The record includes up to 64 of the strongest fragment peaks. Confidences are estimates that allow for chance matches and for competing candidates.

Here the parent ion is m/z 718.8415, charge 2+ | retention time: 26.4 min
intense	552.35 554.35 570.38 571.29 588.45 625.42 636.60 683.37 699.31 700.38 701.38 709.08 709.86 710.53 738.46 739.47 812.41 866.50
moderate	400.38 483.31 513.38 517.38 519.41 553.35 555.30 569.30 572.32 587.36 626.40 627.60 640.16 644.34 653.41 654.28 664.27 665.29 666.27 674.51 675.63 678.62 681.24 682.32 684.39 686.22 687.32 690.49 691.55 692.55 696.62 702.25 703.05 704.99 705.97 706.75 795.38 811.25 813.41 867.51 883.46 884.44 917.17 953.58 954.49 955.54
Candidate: PVSAQAAIQSM[Oxidation]NGF
Estimated probability: 0.90
PTMs: oxidation on M11
Elemental formula: C61H97N17O21S
Calculated monoisotopic mass: 1435.6766 Da
Matched intensity: 41%
Backbone bonds with an ion: 6 of 13
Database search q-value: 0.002
Protein: CUGBP Elav-like family member 1 (CELF1, Q92879)
Position in protein: 452-465
Observed mass: 1435.668 Da
Cleavage: one end was not made by the enzyme
Order not shown by the fragments: P1-Q5, M11-F14
Peak identities:
483.31 b5
554.35 b6
555.30 b6 iso1
571.29 y5
572.32 y5 iso1
625.42 b7
626.40 b7 iso1
682.32 y6-NH3
699.31 y6
738.46 b8
739.47 b8 iso1
795.38 y7-NH3
812.41 y7
813.41 y7 iso1
866.50 b9
867.51 b9 iso1
883.46 y8
884.44 y8 iso1
953.58 b10
954.49 y9
955.54 y9 iso1

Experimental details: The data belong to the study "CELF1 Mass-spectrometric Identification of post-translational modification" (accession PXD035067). Material from Homo sapiens was analysed. Sample conditions: strain: MCF-10A; material: cells, GFP-CELF1 immunoprecipitate gel band; genotype: overexpression of GFP-tagged wild-type CELF1; extract: chymotrypsin digest. Peptides were produced with chymotrypsin as the protease. Peptides were fragmented with CID and the spectra were recorded on Orbitrap Fusion Lumos. The fragment scans are low resolution (about ±0.5 m/z).